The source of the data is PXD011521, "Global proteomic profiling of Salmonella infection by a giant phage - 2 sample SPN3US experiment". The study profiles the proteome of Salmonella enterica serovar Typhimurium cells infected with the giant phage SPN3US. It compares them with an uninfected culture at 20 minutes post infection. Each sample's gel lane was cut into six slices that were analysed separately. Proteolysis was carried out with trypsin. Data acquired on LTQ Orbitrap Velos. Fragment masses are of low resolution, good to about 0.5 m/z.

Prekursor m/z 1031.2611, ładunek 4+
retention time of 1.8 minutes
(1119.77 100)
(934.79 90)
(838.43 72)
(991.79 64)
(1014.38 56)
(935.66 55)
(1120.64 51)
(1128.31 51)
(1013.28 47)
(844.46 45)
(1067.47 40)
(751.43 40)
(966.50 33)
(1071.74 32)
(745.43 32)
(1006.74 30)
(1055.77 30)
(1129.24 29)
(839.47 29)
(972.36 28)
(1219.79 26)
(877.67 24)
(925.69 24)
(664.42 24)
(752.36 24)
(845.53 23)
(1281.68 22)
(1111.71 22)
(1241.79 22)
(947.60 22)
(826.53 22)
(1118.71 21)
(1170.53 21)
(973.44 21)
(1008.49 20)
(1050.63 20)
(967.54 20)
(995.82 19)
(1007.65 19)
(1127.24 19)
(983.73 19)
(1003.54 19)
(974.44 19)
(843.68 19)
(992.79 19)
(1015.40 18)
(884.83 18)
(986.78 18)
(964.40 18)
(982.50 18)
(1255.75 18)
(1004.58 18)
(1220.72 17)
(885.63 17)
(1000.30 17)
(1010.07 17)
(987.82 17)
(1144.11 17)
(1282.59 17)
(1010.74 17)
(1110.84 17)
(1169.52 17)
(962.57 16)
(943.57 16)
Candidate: SSVTEGALVQNGQASALATVQQLDPIYVDVTQSSNDFLR
Confidence in the match: 0.90
PTMs: none
Elemental formula: C177H285N49O64
Calculated monoisotopic mass: 4121.0553 Da
Mass error: -9.7 ppm
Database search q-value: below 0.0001
Order not shown by the fragments: S1-L8, Q10-A18, T19-V20, Q21-D24, P25-V28, D29-V30, N35-R39
Fragment annotation: 664.42 y5 | 745.43 b8 | 751.43 y6 | 752.36 y6 iso1 | 838.43 y7 | 839.47 y7 iso1 | 844.46 b9 | 845.53 b9 iso1 | 877.67 y15++ | 966.50 y8 | 967.54 y8 iso1 | 1067.47 y9 | 1119.77 y19++ | 1219.79 y21++ | 1281.68 y11 | 1282.59 y11 iso1